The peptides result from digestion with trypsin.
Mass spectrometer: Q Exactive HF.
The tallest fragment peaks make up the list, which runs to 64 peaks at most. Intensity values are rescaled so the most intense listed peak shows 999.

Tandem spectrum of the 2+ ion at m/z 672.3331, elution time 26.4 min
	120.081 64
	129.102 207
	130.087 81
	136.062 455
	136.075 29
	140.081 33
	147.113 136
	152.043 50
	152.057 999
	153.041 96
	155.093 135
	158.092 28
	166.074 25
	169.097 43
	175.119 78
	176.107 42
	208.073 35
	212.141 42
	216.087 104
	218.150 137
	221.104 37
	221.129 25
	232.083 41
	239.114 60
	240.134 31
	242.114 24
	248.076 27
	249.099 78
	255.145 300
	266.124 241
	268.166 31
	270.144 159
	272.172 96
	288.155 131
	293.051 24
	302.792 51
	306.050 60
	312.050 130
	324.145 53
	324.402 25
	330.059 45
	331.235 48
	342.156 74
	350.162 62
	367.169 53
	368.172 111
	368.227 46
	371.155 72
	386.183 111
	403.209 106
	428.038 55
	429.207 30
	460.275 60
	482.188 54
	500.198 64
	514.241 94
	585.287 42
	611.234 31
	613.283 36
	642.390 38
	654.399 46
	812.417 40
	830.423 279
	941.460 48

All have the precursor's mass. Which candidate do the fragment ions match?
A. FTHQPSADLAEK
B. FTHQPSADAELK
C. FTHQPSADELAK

C: FTHQPSADELAK. How many b and y ions does each candidate match? 5 for A, 5 for B and 7 for C.

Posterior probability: 0.99
Assigned peaks:
120.081 imm. F
129.102 y(1)-H2O+
130.087 y(1)-NH3+
147.113 y(1)+
218.150 y(2)+
221.129 a(2)+
331.235 y(3)+
368.172 b(3)-H2O+
371.155 internal-PSAD
386.183 b(3)+
460.275 y(4)+
500.198 internal-PSADE
514.241 b(4)+
613.283 internal-PSADEL
812.417 y(8)-H2O+
830.423 y(8)+
941.460 y(9)-NH3+